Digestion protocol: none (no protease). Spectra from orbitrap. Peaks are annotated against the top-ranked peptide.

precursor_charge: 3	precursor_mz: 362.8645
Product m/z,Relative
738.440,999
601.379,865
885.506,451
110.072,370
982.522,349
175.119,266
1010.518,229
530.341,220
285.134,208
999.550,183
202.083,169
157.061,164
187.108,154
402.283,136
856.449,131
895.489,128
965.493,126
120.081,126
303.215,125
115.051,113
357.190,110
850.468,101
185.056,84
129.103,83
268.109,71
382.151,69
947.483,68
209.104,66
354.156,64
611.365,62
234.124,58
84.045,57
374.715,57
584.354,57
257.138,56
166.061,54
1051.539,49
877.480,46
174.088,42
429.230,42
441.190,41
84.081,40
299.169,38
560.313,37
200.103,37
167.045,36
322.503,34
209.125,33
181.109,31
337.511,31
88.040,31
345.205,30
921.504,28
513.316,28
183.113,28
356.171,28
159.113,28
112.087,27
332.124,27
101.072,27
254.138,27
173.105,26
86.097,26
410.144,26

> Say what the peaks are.
mz,ion
175.119,y1 +R
303.215,y2 +K
402.283,y3 +V
530.341,y4 +Q
601.379,y5 +A
738.440,y6 +H
885.506,y7 +F
999.550,y8 +N
202.083,b2 +SN
513.316,y4-NH3
584.354,y5-NH3
982.522,y8-NH3
185.056,b2-NH3
332.124,b3-NH3
174.088,a2
357.190,prec-NH3+++
181.109,int. HA-CO
200.103,int. AQ
209.104,int. HA
257.138,int. FH-CO
285.134,int. FH
356.171,int. FHA
84.045,Q-NH3 immonium
84.081,K-NH3 immonium
101.072,Q immonium
110.072,H immonium
112.087,R-NH3 immonium
120.081,F immonium

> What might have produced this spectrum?
SNFHAQVKR 99%

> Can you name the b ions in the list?
b2.

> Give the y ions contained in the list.
y1, y2, y3, y4, y5, y6, y7 and y8.

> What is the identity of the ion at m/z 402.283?
m/z 402.283: y3, the last 3 residues (VKR), charge 1+.